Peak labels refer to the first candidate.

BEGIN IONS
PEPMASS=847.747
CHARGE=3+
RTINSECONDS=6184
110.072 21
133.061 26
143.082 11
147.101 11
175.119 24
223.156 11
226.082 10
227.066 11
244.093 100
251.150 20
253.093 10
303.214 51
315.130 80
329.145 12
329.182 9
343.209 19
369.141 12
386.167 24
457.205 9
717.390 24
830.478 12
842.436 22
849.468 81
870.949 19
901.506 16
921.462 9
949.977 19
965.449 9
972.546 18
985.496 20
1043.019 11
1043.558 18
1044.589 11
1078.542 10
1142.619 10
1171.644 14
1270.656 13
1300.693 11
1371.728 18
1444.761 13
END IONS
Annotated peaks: 175.119 (y1), 303.214 (y2), 717.390 (y6), 830.478 (y7), 901.506 (y8), 972.546 (y9), 1171.644 (y11), 1300.693 (y12), 1371.728 (y13), 842.436 (y17++), 870.949 (y18++), 921.462 (y19++), 949.977 (y20++), 985.496 (y21++), 1043.019 (y22++), 1078.542 (y23++), 244.093 (b2), 315.130 (b3), 386.167 (b4), 457.205 (b5), 226.082 (b2-H2O), 227.066 (b2-NH3), 369.141 (b4-NH3), 143.082 (internal-AA), 329.145 (internal-AEQ)
First choice: DQAAADAGTGPGSAAEQAAALGELDKR (near certain, 99%)
Formula: C103H169N33O42
Calculated monoisotopic mass: 2540.2103 Da
Matched intensity: 67%
Protein: Uncharacterized protein (CHLRE_03g161550v5, A8IFZ1)
Position in protein: 89-115
Neutral mass: 2540.219 Da

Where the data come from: Sample species: Chlamydomonas reinhardtii. Conditions of this sample: strain: 21gr (CC-1690, mt+); genotype: wild type; material: cilia. Protease used: trypsin. MS2 spectra: HCD, acquired on Q Exactive HF.